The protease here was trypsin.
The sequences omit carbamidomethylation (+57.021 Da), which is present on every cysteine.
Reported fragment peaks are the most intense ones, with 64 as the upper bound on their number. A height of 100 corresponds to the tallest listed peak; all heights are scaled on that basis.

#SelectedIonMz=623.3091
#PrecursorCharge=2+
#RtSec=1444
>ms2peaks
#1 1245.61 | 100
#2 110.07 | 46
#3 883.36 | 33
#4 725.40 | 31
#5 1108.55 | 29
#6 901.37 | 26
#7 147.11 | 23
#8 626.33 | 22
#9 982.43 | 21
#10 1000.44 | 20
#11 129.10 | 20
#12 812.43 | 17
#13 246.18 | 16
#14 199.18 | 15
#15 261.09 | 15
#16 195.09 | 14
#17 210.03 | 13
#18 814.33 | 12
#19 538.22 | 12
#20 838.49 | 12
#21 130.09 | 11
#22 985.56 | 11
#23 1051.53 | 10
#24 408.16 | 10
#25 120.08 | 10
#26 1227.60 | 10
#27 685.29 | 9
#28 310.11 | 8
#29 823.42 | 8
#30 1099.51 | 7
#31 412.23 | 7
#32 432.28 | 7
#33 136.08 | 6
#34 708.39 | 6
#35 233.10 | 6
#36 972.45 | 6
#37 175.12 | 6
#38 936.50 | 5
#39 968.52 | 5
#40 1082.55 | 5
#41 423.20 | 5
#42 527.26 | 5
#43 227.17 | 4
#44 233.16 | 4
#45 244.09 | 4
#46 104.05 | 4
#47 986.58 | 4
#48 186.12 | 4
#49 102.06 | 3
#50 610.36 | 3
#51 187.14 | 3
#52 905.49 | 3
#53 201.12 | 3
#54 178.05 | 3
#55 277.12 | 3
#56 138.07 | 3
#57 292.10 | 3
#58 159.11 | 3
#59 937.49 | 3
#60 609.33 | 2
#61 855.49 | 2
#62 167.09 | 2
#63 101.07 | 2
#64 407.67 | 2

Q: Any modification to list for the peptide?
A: No.

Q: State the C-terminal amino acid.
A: Lysine, symbol K.

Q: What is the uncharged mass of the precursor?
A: Subtract 1.00728 from the m/z and multiply the result by 2: 1244.604 Da.

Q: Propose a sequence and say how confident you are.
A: HGDIDFESVVK, 99%

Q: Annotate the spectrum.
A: 102.06 imm E | 110.07 imm H | 120.08 imm F | 129.10 y1-H2O | 130.09 y1-NH3 | 147.11 y1 | 167.09 a2 | 195.09 b2 | 246.18 y2 | 277.12 FE internal | 292.10 b3-H2O | 310.11 b3 | 407.67 b7²⁺ | 423.20 b4 | 432.28 y4 | 538.22 b5 | 685.29 b6 | 708.39 y6 | 814.33 b7 | 823.42 y7 | 883.36 b8-H2O | 901.37 b8 | 936.50 y8 | 982.43 b9-H2O | 1000.44 b9 | 1051.53 y9 | 1099.51 b10 | 1108.55 y10 | 1245.61 parent

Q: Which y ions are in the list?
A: y1, y2, y4, y6, y7, y8, y9 and y10.

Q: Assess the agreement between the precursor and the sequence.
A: Since the calculated m/z is 623.3091, the error works out to -0.1 ppm.

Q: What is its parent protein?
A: 26S proteasome AAAATPase subunit RPT4a, putative (ACA1_315060, L8GZM9), residues 325 to 335.

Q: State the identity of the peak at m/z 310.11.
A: The peak at m/z 310.11 is b3: the first 3 residues (HGD), charge 1+.